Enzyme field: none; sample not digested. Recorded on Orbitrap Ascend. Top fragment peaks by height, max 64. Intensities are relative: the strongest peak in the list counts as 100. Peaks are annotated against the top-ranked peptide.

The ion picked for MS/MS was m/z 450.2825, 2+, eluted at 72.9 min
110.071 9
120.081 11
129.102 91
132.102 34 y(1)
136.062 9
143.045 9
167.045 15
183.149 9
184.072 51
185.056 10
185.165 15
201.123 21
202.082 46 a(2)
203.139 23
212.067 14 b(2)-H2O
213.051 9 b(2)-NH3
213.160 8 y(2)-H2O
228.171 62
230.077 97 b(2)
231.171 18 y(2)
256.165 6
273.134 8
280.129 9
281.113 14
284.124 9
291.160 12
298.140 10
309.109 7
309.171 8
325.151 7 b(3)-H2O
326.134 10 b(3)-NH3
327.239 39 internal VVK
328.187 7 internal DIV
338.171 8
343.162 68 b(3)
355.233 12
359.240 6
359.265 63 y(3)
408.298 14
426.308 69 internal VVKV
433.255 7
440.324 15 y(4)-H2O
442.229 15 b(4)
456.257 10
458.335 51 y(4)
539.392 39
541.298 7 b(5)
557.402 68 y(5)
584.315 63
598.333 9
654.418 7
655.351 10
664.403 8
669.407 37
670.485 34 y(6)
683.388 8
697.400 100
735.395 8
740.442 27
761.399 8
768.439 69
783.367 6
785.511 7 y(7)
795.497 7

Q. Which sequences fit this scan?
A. NDIVVKVL
Confidence in the match: 0.99
Close rivals: -
Apparently also in the isolation window: RALDAGLAL, 2+, precursor 450.27. Ions: y(2) 203.139, b(4) 456.257, b(6) 584.315, b(7) 697.400, b(8) 768.439